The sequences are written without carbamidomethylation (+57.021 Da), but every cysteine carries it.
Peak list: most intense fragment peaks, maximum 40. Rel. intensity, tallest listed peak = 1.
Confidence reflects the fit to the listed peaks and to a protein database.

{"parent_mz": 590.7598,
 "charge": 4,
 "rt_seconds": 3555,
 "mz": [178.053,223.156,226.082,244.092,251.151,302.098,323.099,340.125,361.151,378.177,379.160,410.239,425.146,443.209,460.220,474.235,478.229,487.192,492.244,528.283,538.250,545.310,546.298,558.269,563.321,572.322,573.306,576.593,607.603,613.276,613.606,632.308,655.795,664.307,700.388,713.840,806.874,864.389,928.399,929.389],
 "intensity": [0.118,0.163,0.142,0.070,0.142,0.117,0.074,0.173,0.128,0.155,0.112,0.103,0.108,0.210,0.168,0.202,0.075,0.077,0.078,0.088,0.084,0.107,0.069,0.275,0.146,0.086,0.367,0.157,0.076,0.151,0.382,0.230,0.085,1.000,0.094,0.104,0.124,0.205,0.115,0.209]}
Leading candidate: ENNFQDGEVPHRDM[+15.9949]PTESNK 90%
Modifications: oxidation on M14 | Explained intensity: 42% | Bonds covered: 5 of 19 | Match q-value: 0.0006 | Species: Saccharomyces cerevisiae | Observed mass: 2359.010 Da | Residues whose order the peaks leave open: E1-N2, N3-Q5, G7-E8, P10-K20
Fragment annotation: y11^2 664.307, y11-64^2 632.308, y11^3 443.209, y15^2 864.389, b3-18 340.125, y15^3 576.593, b2-18 226.082, y14^2 806.874, int(DGE) 302.098, y12^2 713.840, y11-17^2 655.795, y14^3 538.250, b4-18 487.192, b2 244.092

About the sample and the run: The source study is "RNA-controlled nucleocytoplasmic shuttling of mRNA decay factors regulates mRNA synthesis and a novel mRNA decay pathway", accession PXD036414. Sample origin: Saccharomyces cerevisiae. Proteins were digested with trypsin. Instrument used: Q Exactive. Fragmentation used: HCD.